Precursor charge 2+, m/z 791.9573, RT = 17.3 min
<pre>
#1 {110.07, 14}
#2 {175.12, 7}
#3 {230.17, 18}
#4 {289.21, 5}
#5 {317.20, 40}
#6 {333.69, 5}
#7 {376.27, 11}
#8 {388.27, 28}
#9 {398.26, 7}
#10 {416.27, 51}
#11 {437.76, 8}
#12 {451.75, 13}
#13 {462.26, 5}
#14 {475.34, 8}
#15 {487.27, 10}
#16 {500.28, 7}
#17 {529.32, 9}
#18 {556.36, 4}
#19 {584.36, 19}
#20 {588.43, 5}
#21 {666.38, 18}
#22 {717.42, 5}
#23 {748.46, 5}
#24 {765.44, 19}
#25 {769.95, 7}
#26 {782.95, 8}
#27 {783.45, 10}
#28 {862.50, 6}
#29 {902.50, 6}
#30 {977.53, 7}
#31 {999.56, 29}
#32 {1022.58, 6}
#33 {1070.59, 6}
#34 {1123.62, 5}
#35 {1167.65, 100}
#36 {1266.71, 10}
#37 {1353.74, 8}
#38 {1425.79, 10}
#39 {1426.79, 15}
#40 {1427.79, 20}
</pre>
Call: (tmt)-SVPAPGQGVLTTAR [0.99]
Elemental formula: C66[13C]4H120N19[15N]O21; Backbone bonds with an ion: 8 of 13; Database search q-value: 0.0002; Organism: Chaetomium thermophilum; Observed mass: 1581.900 Da; Order not shown by the fragments: G6-Q7, G8-V9, L10-A13
Fragment matches:
<pre>
#1 {110.07, 14} <?>
#2 {175.12, 7} <y1>
#3 {230.17, 18} <tag ion>
#4 {289.21, 5} <a1>
#5 {317.20, 40} <b1>
#6 {333.69, 5} <?>
#7 {376.27, 11} <?>
#8 {388.27, 28} <a2>
#9 {398.26, 7} <b2-H2O>
#10 {416.27, 51} <b2>
#11 {437.76, 8} <?>
#12 {451.75, 13} <y9++>
#13 {462.26, 5} <?>
#14 {475.34, 8} <?>
#15 {487.27, 10} <?>
#16 {500.28, 7} <y10++>
#17 {529.32, 9} <?>
#18 {556.36, 4} <a4>
#19 {584.36, 19} <b4>
#20 {588.43, 5} <?>
#21 {666.38, 18} <?>
#22 {717.42, 5} <y7>
#23 {748.46, 5} <?>
#24 {765.44, 19} <?>
#25 {769.95, 7} <?>
#26 {782.95, 8} <prec-H2O++>
#27 {783.45, 10} <prec-H2O++ isotope>
#28 {862.50, 6} <?>
#29 {902.50, 6} <y9>
#30 {977.53, 7} <?>
#31 {999.56, 29} <y10>
#32 {1022.58, 6} <b9>
#33 {1070.59, 6} <y11>
#34 {1123.62, 5} <?>
#35 {1167.65, 100} <y12>
#36 {1266.71, 10} <y13>
#37 {1353.74, 8} <?>
#38 {1425.79, 10} <?>
#39 {1426.79, 15} <?>
#40 {1427.79, 20} <?>
</pre>
Apparently also in the isolation window: (tmt)-GIEHVHAYC(cam)VDNC(cam)LVK(tmt), charge 3, m/z 791.41; its peaks: 376.27 = y1; 475.34 = y2; 529.32 = b3; 588.43 = y3; 666.38 = b4; 748.46 = y4; 765.44 = b5; 862.50 = y5; 977.53 = y6

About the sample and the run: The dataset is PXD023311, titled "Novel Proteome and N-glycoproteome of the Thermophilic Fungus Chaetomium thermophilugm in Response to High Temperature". Biological source: Thermochaetoides thermophila. The sample: strain: CGMCC 3.17990; material: mycelium; medium: CCM medium; time: 3 days growth; temperature: 30, 50 and 55 °C mixed in one TMT set; fraction: 3. Digestion of the proteins employed trypsin. Acquired on Q Exactive Plus with HCD.